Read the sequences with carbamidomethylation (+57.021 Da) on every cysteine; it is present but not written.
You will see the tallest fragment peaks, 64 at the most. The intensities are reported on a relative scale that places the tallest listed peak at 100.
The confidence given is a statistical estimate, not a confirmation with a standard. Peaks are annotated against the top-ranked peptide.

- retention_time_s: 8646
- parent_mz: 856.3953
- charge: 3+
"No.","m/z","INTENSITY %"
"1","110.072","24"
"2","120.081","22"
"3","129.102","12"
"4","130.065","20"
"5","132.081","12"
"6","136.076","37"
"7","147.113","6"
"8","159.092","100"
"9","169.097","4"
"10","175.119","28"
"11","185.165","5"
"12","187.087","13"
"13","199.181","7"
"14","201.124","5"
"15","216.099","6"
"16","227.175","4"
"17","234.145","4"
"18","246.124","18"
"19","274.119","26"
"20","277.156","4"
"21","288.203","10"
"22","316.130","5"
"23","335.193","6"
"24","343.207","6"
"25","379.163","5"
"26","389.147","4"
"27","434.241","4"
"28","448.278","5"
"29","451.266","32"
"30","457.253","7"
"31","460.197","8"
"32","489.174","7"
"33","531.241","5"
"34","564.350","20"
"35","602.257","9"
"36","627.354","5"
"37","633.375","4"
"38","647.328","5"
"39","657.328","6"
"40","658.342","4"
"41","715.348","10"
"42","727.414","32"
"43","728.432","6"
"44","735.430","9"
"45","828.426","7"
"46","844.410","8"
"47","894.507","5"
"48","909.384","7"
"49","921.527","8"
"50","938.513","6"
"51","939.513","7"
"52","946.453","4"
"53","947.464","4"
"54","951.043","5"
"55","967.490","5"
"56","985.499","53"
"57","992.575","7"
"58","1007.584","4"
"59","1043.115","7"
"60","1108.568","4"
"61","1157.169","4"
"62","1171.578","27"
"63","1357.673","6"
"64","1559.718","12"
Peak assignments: 175.12 = y(1) | 288.20 = y(2) | 451.27 = y(3) | 564.35 = y(4) | 727.41 = y(5) | 985.50 = y(7) | 1171.58 = y(8) | 1559.72 = y(11) | 274.12 = b(2) | 460.20 = b(3) | 909.38 = b(7) | 434.24 = y(3)-NH3 | 967.49 = y(7)-H2O | 246.12 = a(2) | 216.10 = TN internal | 277.16 = YI internal | 316.13 = WE internal | 379.16 = TNY internal | 389.15 = SDW internal | 136.08 = immonium Y | 159.09 = immonium W
Ranked matches:
1. SWWATNYVSDWWEEYIYLR, high, 99%
PTMs: none | Formula: C125H159N27O33 | Calculated mass: 2566.1594 Da | Precursor error: +1.8 ppm | Bond coverage: 11 of 18 | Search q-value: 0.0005 | Protein: Carnitine O-palmitoyltransferase 1, liver isoform (Cpt1a, P97742) | Position in protein: 225-243 | Organism: Mus musculus | Order not shown by the fragments: S1-W2, A4-Y7, S9-W11

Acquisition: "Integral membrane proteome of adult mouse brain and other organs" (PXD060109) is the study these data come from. Taxon: Mus musculus. Conditions of this sample: genotype: wild type; material: kidney; extract: integral membrane fraction (carbonate-extracted); time: adult. Proteins were proteolysed with trypsin.